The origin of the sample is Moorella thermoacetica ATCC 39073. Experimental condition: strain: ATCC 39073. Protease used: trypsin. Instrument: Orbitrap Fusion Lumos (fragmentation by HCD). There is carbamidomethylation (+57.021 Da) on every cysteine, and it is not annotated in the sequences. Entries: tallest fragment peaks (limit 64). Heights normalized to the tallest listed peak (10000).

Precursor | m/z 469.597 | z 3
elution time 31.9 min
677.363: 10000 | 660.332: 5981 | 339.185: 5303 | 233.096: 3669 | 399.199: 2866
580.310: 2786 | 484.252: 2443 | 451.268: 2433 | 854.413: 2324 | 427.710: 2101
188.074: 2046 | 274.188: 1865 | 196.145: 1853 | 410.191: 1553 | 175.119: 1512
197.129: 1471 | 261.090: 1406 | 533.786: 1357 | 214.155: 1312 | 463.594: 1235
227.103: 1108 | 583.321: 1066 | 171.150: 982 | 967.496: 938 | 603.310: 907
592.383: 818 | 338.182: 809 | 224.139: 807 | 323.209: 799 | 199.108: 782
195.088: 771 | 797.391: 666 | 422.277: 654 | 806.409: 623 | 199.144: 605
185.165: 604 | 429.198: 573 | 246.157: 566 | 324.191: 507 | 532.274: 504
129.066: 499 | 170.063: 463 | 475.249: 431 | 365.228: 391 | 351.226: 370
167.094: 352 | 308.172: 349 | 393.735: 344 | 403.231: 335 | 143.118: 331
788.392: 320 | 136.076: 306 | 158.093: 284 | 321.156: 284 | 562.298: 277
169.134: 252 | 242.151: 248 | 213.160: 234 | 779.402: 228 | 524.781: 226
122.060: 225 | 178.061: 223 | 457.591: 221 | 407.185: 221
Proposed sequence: QIVVIGHGAEEVR 99%
Mods: none
Chemical formula: C61H103N19O19
Monoisotopic mass: 1405.7678 Da
Intensity explained: 49%
Bonds covered: 11 of 12
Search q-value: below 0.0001
Residues the ladder does not order: Q1-I2
Annotated peaks: 660.332 -> y6, 399.199 -> y7++, 484.252 -> y9++, 854.413 -> y8, 427.710 -> y8++, 274.188 -> y2, 175.119 -> y1, 533.786 -> y10++, 214.155 -> a2, 463.594 -> p-H2O+++, 583.321 -> y11++, 171.150 -> int(VV-CO), 967.496 -> y9, 603.310 -> y5, 592.383 -> b6-H2O, 224.139 -> b2-H2O, 323.209 -> b3-H2O, 195.088 -> int(GH), 797.391 -> y7, 422.277 -> b4-H2O, 199.144 -> int(VV), 185.165 -> int(IV-CO), 429.198 -> int(AEEV), 324.191 -> b3-NH3, 532.274 -> y4, 129.066 -> int(GA), 475.249 -> y9-H2O++, 365.228 -> b7-H2O++, 167.094 -> int(GH-CO), 308.172 -> int(IGH), 393.735 -> b8-H2O++, 403.231 -> y3, 158.093 -> y1-NH3, 242.151 -> b2, 213.160 -> int(IV), 524.781 -> y10-H2O++
Likely interfering peptide: MEPEIYR (2+, m/z 469.23): 261.090 -> b2, 338.182 -> y2, 451.268 -> y3, 580.310 -> y4, 677.363 -> y5, 806.409 -> y6